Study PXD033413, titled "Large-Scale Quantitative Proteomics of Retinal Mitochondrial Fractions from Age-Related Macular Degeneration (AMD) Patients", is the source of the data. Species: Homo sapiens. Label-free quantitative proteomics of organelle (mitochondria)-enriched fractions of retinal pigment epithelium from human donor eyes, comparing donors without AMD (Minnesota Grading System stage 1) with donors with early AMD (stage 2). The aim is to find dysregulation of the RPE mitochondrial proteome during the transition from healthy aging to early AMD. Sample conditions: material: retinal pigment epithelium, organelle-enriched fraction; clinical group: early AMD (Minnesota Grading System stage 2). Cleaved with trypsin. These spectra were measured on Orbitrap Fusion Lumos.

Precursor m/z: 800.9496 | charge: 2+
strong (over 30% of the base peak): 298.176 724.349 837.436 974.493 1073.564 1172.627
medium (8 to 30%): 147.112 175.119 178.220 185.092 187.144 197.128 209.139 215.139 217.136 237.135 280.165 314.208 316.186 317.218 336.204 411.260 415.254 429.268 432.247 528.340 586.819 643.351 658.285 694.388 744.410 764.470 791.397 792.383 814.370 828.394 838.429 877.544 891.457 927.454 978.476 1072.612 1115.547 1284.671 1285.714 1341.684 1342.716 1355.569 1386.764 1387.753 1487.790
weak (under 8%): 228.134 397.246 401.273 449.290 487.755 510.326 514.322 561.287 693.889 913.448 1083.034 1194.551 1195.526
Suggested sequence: ITTIVVHIYEDGIK (high)
Molecular formula: C74H121N17O22 | Theoretical neutral mass: 1599.8872 Da | Cleavages seen: 13 of 13 | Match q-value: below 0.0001 | Organism: Homo sapiens | Precursor neutral mass: 1599.885 Da | Order not shown by the fragments: none
What each peak is: 147.11 [y1]; 187.14 [a2]; 197.13 [b2-H2O]; 209.14 [int(VH-CO)]; 215.14 [b2]; 237.14 [int(VH)]; 298.18 [b3-H2O]; 314.21 [int(TIV)]; 316.19 [b3]; 317.22 [y3]; 336.20 [int(VVH)]; 401.27 [a4]; 411.26 [b4-H2O]; 415.25 [int(TTIV)]; 429.27 [b4]; 432.25 [y4]; 449.29 [int(IVVH)]; 487.76 [y8++]; 510.33 [b5-H2O]; 528.34 [b5]; 561.29 [y5]; 586.82 [y10++]; 643.35 [y11++]; 693.89 [y12++]; 694.39 [y12++ iso1]; 724.35 [y6]; 744.41 [y13++]; 764.47 [b7]; 837.44 [y7]; 877.54 [b8]; 974.49 [y8]; 1073.56 [y9]; 1172.63 [y10]; 1284.67 [b11]; 1285.71 [y11]; 1341.68 [b12]; 1386.76 [y12]; 1487.79 [y13]